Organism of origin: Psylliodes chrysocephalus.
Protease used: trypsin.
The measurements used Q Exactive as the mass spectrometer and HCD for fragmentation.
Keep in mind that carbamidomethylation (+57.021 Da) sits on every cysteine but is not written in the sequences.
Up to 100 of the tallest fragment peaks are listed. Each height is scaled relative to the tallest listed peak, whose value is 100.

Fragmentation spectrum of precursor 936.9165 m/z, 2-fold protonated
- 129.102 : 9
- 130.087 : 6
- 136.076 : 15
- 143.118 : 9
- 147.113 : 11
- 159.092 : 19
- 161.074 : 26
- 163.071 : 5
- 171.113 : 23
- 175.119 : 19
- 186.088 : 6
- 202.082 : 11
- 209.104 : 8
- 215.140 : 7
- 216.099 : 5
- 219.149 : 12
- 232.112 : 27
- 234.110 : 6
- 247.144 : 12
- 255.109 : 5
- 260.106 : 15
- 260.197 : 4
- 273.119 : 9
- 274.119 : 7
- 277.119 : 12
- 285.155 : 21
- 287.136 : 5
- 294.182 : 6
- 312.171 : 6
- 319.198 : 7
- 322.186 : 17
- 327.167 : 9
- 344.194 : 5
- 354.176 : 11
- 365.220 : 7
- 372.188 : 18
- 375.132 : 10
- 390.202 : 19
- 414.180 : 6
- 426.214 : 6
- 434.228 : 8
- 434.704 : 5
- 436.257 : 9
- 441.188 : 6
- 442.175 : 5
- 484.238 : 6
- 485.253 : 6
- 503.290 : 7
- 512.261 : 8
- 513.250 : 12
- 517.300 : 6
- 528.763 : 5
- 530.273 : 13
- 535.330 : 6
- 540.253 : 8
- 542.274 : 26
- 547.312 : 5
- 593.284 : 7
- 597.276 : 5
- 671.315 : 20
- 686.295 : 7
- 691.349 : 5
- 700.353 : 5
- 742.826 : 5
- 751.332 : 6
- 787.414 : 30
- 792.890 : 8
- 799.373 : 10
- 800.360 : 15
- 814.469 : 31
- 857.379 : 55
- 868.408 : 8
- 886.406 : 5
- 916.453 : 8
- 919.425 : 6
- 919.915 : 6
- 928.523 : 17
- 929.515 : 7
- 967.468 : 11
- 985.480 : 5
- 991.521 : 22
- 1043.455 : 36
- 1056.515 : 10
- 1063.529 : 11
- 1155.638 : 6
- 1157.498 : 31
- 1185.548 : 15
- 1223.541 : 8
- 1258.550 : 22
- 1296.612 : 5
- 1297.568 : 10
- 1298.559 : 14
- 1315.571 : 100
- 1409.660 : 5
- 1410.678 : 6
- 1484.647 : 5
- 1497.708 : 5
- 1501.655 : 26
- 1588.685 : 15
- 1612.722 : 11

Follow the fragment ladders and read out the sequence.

The precursor appears at m/z 936.9165 with charge 2+; its neutral mass is 1871.818 Da.

y ions: C-terminus first, starting mass water plus a proton (19.018):
y1 175.119: +156.101 = R
y2 322.186: +147.067 = F
y3 485.253: +163.067 = Y
y4 542.274: +57.021 = G
y5 671.315: +129.041 = E
y6 800.360: +129.045 = E
y7 857.379: +57.019 = G
y8 1043.455: +186.076 = W
y9 1157.498: +114.043 = N
y10 1258.550: +101.052 = T
y11 1315.571: +57.021 = G
y12 1501.655: +186.084 = W
y13 1588.685: +87.030 = S
Remaining mass between the last y ion and MH+: 284.14 = perhaps F + H, or Q + R (order unknown)

For the b series, read from the N-terminus and start from a proton (1.007):
b2 171.113: +170.106 = perhaps A + V, or G + L/I (order unknown)
b3 285.155: +114.042 = N
b4 372.188: +87.033 = S

Partial sequence: (170.106 Da)NSWGTNWGEEGYFR.

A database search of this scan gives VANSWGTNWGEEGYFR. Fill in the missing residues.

Gap 170.106 -> VA (170.106)
Total: 1871.823 Da calculated, 1871.818 Da from the precursor.

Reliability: secure
Fragment ions:
| m/z | ion |
|---|---|
| 136.08 | imm(Y) |
| 143.12 | a2 |
| 159.09 | imm(W) |
| 171.11 | b2 |
| 175.12 | y1 |
| 186.09 | int(AN) |
| 202.08 | int(NS) |
| 216.10 | int(TN) |
| 255.11 | int(ANS-H2O) |
| 273.12 | int(ANS) |
| 274.12 | int(SW) |
| 285.16 | b3 |
| 322.19 | y2 |
| 344.19 | a4 |
| 354.18 | b4-H2O |
| 372.19 | b4 |
| 485.25 | y3 |
| 540.25 | b5-H2O |
| 542.27 | y4 |
| 597.28 | b6-H2O |
| 671.32 | y5 |
| 751.33 | y12++ |
| 800.36 | y6 |
| 857.38 | y7 |
| 1043.46 | y8 |
| 1157.50 | y9 |
| 1258.55 | y10 |
| 1297.57 | y11-H2O |
| 1298.56 | y11-NH3 |
| 1315.57 | y11 |
| 1501.66 | y12 |
| 1588.69 | y13 |